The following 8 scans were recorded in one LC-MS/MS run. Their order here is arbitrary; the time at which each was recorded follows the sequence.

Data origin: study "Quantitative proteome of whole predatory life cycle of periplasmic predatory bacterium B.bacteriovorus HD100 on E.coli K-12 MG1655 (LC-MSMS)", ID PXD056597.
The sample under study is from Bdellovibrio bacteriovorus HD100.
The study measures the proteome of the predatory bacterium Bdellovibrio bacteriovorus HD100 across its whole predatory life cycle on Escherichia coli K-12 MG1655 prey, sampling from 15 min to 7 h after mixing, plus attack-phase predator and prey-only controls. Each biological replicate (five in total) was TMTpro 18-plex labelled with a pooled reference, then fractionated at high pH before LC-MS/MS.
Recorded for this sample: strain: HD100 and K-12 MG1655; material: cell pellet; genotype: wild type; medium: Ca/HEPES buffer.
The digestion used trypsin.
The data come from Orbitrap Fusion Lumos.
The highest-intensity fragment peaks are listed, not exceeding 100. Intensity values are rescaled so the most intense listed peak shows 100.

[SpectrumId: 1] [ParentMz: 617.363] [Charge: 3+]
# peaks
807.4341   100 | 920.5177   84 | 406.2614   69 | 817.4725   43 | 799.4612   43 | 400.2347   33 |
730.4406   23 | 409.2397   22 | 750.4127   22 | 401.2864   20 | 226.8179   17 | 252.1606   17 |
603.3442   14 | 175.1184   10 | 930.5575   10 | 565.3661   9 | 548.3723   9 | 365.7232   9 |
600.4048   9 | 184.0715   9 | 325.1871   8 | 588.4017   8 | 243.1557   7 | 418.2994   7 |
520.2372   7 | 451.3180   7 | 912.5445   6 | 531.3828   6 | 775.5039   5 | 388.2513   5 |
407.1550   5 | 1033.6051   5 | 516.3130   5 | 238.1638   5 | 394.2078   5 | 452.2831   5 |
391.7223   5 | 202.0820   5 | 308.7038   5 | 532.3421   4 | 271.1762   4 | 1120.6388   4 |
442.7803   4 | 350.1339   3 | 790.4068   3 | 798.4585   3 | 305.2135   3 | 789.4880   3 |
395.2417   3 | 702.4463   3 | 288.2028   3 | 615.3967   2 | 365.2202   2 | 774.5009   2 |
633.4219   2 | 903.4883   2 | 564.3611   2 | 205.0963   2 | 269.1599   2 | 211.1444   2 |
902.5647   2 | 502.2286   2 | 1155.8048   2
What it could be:
* [+304.2071]-TPLNSIIGFSDILR | high, 99%
Assigned peaks: 807.4341 y7, 920.5177 y8, 406.2614 b1, 817.4725 b5, 799.4612 b5-H2O, 730.4406 b4, 750.4127 y6, 401.2864 y3, 603.3442 y5, 175.1184 y1, 930.5575 b6, 184.0715 int(NS-H2O), 325.1871 int(PLN), 588.4017 a3, 912.5445 b6-H2O, 407.1550 int(GFSD), 1033.6051 y9, 516.3130 y4, 202.0820 int(NS), 271.1762 y2-NH3, 1120.6388 y10, 350.1339 int(FSD), 790.4068 y7-NH3, 305.2135 intact tag, 702.4463 a4, 288.2028 y2, 903.4883 y8-NH3, 205.0963 int(GF), 211.1444 int(PL), 902.5647 a6
Eluted at 92.0 min

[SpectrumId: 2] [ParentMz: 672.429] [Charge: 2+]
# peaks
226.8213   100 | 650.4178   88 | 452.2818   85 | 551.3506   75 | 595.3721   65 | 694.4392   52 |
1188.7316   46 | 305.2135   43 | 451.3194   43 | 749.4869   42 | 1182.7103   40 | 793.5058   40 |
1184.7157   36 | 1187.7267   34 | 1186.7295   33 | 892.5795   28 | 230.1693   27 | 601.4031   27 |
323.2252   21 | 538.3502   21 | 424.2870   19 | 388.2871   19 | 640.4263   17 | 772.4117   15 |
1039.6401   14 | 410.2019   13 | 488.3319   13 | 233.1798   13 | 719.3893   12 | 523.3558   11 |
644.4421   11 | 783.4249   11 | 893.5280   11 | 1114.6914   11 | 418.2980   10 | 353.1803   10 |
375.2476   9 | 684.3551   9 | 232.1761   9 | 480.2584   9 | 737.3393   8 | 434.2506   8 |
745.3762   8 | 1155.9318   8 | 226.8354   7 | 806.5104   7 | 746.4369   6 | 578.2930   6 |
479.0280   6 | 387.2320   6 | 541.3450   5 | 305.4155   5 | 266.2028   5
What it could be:
* [+304.2071]-FVVVGSK[+304.2071] | high, 99%
Assigned peaks: 650.4178 b3, 452.2818 b1, 551.3506 b2, 595.3721 y3, 694.4392 y4, 305.2135 intact tag, 451.3194 y1, 749.4869 b4, 793.5058 y5, 892.5795 y6, 538.3502 y2, 424.2870 a1, 523.3558 a2, 806.5104 b5
Eluted at 67.0 min

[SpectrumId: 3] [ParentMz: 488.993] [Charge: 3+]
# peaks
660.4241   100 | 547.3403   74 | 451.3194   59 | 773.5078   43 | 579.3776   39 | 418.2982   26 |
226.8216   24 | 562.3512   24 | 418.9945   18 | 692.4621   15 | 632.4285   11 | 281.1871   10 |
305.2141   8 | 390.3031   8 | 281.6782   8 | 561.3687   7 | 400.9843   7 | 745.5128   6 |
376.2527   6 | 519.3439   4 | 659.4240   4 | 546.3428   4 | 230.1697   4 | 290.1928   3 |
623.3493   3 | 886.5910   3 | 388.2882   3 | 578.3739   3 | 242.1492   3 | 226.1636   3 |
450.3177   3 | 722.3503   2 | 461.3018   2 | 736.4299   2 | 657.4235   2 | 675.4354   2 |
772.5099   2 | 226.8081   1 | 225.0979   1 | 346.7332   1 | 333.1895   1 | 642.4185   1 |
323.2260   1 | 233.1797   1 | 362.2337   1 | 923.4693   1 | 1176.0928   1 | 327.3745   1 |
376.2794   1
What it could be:
* [+304.2071]-IELLLQK[+304.2071] | fairly high, 95%
Assigned peaks: 660.4241 b3, 547.3403 b2, 451.3194 y1, 773.5078 b4, 579.3776 y2, 418.2982 b1, 562.3512 y2-NH3, 692.4621 y3, 632.4285 a3, 305.2141 intact tag, 390.3031 a1, 281.6782 y2-NH3^2+, 561.3687 y2-H2O, 745.5128 a4, 519.3439 a2, 290.1928 y2^2+, 886.5910 b5, 242.1492 int(LQ), 226.1636 y1^2+, 675.4354 y3-NH3, 346.7332 y3^2+, 642.4185 b3-H2O
Eluted at 85.0 min

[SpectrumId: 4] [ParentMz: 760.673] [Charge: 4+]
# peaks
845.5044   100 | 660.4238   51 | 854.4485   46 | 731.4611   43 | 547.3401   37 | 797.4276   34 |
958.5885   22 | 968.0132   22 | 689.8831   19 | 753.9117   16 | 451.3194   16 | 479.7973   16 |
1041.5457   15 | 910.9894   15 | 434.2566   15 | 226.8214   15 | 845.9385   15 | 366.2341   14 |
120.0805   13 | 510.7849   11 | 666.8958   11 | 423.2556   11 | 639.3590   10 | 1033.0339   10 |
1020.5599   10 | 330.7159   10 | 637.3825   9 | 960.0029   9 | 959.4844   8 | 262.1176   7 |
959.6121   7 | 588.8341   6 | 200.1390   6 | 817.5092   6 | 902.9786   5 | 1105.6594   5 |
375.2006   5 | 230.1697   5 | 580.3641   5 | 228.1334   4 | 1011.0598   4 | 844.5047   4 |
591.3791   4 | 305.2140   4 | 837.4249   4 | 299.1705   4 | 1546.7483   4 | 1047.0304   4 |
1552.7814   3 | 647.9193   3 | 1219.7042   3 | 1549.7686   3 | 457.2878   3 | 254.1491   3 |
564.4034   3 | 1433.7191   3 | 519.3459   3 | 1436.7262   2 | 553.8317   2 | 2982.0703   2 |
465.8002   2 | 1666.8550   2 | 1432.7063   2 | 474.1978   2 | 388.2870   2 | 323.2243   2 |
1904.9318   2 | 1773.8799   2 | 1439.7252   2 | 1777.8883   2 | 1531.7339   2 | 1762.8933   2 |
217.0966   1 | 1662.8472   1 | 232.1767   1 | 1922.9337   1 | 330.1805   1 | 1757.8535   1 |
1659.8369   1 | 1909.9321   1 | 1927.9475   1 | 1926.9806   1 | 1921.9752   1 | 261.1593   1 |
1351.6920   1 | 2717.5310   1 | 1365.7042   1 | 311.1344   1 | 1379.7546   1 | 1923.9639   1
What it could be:
* [+304.2071]-EILANIFNLNSQTTRPGTQGEK[+304.2071] | high, 99%
Assigned peaks: 845.5044 b5, 660.4238 b3, 854.4485 y13^2+, 731.4611 b4, 547.3401 b2, 797.4276 y12^2+, 958.5885 b6, 968.0132 y15^2+, 689.8831 y10^2+, 753.9117 y11^2+, 451.3194 y1, 1041.5457 y16^2+, 910.9894 y14^2+, 434.2566 b1, 845.9385 y13-NH3^2+, 120.0805 immonium F, 510.7849 y7^2+, 639.3590 y9^2+, 1033.0339 y16-NH3^2+, 1020.5599 y7, 637.3825 y3, 262.1176 int(FN), 588.8341 y8^2+, 200.1390 int(NI-CO), 817.5092 a5, 1105.6594 b7, 375.2006 int(NIF), 580.3641 y2, 228.1334 int(NI), 305.2140 intact tag, 299.1705 int(LAN), 1219.7042 b8, 519.3459 a2, 261.1593 int(IF)
Eluted at 85.1 min

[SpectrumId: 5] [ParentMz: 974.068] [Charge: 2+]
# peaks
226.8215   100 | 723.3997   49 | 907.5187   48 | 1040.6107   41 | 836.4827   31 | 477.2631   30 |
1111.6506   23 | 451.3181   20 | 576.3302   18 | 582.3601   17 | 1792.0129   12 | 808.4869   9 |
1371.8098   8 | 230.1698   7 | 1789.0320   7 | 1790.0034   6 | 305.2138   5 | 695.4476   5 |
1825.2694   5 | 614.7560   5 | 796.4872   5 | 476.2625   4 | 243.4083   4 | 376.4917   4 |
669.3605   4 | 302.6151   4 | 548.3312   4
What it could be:
* [+304.2071]-GDVFIAPFTLMK[+304.2071] | high, 99%
Assigned peaks: 723.3997 b4, 907.5187 b6, 1040.6107 y6, 836.4827 b5, 477.2631 b2, 1111.6506 y7, 451.3181 y1, 576.3302 b3, 582.3601 y2, 808.4869 a5, 1371.8098 y9, 305.2138 intact tag, 695.4476 y3, 796.4872 y4, 548.3312 a3
Eluted at 91.7 min

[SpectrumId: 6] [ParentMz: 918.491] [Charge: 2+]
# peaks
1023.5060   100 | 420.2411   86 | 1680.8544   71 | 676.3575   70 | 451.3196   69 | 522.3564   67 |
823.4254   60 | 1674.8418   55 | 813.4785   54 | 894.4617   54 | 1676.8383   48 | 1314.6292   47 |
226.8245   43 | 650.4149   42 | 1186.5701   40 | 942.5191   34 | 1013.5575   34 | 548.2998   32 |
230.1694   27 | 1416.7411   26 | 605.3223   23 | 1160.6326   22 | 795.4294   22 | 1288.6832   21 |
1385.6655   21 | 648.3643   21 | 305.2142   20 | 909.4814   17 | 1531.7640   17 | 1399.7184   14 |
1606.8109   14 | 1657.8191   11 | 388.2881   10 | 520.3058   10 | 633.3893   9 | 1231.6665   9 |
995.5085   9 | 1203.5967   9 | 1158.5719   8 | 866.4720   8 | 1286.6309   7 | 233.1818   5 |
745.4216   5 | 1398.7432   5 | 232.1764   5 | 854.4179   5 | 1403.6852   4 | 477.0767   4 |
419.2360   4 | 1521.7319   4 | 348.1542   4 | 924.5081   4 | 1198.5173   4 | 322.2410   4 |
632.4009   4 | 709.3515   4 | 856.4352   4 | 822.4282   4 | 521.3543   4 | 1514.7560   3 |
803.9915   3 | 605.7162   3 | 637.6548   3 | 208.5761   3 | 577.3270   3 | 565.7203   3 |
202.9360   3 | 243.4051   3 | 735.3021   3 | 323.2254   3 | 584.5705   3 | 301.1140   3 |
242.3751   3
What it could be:
* [+304.2071]-DQGAFAEYQAK[+304.2071] | high, 99%
Assigned peaks: 1023.5060 b7, 420.2411 b1, 676.3575 b4, 451.3196 y1, 522.3564 y2, 823.4254 b5, 813.4785 y4, 894.4617 b6, 1314.6292 b9, 650.4149 y3, 1186.5701 b8, 942.5191 y5, 1013.5575 y6, 548.2998 b2, 1416.7411 y10, 605.3223 b3, 1160.6326 y7, 795.4294 a5, 1288.6832 y9, 1385.6655 b10, 648.3643 a4, 305.2142 intact tag, 909.4814 p-H2O^2+, 1399.7184 y10-NH3, 520.3058 a2, 633.3893 y3-NH3, 1231.6665 y8, 995.5085 a7, 1158.5719 a8, 866.4720 a6, 1286.6309 a9, 1398.7432 y10-H2O, 348.1542 int(FAE), 924.5081 y5-H2O, 632.4009 y3-H2O, 577.3270 a3
Eluted at 55.2 min

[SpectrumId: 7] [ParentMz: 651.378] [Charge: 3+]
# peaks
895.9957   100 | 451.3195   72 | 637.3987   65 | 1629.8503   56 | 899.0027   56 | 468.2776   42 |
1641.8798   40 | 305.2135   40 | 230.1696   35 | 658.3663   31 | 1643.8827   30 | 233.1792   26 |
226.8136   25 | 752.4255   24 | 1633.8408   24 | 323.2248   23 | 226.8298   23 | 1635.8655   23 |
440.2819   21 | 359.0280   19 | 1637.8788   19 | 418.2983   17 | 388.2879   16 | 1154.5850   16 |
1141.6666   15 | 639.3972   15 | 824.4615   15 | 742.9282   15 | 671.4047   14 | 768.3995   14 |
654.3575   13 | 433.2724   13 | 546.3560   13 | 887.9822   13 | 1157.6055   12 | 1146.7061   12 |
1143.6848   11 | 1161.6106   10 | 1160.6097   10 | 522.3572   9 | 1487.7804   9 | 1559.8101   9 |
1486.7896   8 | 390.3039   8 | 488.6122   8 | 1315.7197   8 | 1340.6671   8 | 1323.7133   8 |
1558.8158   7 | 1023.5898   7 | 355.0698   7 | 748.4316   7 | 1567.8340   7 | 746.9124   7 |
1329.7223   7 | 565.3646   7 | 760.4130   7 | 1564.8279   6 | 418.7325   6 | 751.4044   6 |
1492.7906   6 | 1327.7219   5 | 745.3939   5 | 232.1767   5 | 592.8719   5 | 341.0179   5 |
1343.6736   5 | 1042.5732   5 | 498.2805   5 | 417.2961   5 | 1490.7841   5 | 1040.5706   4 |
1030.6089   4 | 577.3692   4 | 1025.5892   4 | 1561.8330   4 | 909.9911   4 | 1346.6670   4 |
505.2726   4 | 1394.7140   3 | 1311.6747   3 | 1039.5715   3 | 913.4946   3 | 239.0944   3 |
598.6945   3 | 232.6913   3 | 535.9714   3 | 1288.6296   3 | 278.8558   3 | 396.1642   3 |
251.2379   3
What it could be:
* [+304.2071]-YWNK[+304.2071]DWK[+304.2071] | high, 99%
Assigned peaks: 451.3195 y1, 637.3987 y2, 468.2776 b1, 305.2135 intact tag, 658.3663 b5^2+, 752.4255 y3, 440.2819 a1, 742.9282 y6^2+, 768.3995 b3, 654.3575 b2, 1315.7197 b5, 751.4044 b6^2+, 592.8719 y4^2+
Eluted at 66.0 min

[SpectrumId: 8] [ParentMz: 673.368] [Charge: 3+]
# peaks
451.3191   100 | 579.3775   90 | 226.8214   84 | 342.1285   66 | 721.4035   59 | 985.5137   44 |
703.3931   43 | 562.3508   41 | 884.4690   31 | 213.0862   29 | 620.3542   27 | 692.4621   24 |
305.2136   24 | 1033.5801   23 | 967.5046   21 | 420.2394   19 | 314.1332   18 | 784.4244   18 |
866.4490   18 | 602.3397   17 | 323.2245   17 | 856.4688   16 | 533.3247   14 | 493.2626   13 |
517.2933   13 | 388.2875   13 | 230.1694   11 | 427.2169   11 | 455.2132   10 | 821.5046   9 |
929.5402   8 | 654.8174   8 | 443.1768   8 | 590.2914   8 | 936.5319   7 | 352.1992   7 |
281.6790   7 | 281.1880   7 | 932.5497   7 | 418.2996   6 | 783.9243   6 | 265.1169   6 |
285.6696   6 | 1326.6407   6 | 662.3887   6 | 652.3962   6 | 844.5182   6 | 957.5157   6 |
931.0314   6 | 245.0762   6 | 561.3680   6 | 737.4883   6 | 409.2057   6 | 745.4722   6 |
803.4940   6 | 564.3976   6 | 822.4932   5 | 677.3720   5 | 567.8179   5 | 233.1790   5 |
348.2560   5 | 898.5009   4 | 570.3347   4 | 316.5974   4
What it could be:
* [+304.2071]-DLSTYTPDEIQK[+304.2071] | high, 99%
Assigned peaks: 451.3191 y1, 579.3775 y2, 342.1285 int(PDE), 721.4035 b4, 985.5137 b6, 703.3931 b4-H2O, 562.3508 y2-NH3, 884.4690 b5, 213.0862 int(PD), 620.3542 b3, 692.4621 y3, 305.2136 intact tag, 1033.5801 y6, 967.5046 b6-H2O, 420.2394 b1, 314.1332 int(TPD), 866.4490 b5-H2O, 602.3397 b3-H2O, 856.4688 a5, 533.3247 b2, 517.2933 y6^2+, 455.2132 int(PDEI), 821.5046 y4, 443.1768 int(TPDE), 936.5319 y5, 281.6790 y2-NH3^2+, 265.1169 int(TY), 1326.6407 b9, 957.5157 a6, 245.0762 int(DE), 561.3680 y2-H2O, 803.4940 y4-H2O, 567.8179 y7^2+
Eluted at 63.3 min